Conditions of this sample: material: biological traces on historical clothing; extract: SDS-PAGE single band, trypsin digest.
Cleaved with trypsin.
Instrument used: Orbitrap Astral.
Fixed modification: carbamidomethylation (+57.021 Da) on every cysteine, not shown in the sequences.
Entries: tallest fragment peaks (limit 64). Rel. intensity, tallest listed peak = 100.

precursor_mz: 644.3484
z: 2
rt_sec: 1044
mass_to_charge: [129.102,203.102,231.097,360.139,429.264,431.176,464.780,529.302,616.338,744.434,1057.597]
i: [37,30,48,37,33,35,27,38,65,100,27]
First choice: TEEAIKELQAR (prob. 99%)
Precursor error: -0.6 ppm
Share of listed intensity explained: 92%
Bond coverage: 5 of 10
Measured neutral mass: 1286.682 Da
Termini: one end was not made by the enzyme
Residues the ladder does not order: T1-E2, E7-R11
Peak identities: 203.102 a2, 231.097 b2, 360.139 b3, 429.264 y7++, 431.176 b4, 464.780 y8++, 529.302 y9++, 616.338 y5, 744.434 y6, 1057.597 y9